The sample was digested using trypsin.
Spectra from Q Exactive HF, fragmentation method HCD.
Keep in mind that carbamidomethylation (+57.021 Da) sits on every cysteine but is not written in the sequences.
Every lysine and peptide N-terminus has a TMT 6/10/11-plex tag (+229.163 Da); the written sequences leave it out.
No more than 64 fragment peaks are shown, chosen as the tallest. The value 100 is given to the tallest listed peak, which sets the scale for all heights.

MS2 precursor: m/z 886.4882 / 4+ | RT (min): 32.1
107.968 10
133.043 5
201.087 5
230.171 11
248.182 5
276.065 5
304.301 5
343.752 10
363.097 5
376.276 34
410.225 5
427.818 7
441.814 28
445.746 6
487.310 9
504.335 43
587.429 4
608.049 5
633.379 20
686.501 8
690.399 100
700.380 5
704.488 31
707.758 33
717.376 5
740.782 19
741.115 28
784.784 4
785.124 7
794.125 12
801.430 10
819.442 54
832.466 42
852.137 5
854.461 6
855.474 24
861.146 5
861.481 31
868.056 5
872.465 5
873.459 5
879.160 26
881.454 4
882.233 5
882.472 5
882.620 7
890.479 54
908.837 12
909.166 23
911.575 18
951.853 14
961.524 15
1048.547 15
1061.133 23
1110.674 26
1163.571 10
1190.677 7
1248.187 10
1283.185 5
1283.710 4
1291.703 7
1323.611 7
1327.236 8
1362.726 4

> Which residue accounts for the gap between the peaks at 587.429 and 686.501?
With a residue mass of 99.068, valine (V) matches the gap of 99.072.

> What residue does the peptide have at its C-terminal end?
Lysine (K).

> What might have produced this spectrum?
* KVPVPAKPETSPSDVCDSAAEGEQK: 99%

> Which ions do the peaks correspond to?
376.276	y1+
504.335	y2+
633.379	y3+
690.399	y4+
819.442	y5+
410.225	y5++
890.479	y6+
445.746	y6++
961.524	y7+
1048.547	y8+
1163.571	y9+
1323.611	y10+
587.429	b1+
686.501	b2+
343.752	b2++
882.620	b4+
441.814	b4++
704.488	b7++
868.056	b10++
911.575	b11++
608.049	b11+++
1061.133	b14++
707.758	b14+++
1110.674	b15++
740.782	b15+++
1190.677	b16++
794.125	b16+++
1248.187	b17++
832.466	b17+++
1291.703	b18++
861.481	b18+++
1327.236	b19++
908.837	b20+++
951.853	b21+++
487.310	y2-NH3+
801.430	y5-H2O+
872.465	y6-H2O+
873.459	y6-NH3+
1283.185	b18-NH3++
882.233	precursor-NH3++++
201.087	internal AE
276.065	internal CD
363.097	internal CDS
133.043	imm(C(cam))
230.171	intact tag
741.115	b15+++ iso1
909.166	b20+++ iso1

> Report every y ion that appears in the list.
y1, y2, y3, y4, y5, y6, y7, y8, y9 and y10.

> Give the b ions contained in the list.
b1, b2, b4, b7, b10, b11, b14, b15, b16, b17, b18, b19, b20 and b21.

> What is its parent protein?
Jouberin (Ahi1, Q6DTM3), residues 95 to 119 (other genes whose proteins hold it: 1).

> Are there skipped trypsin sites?
Number missed: 1, directly after K1.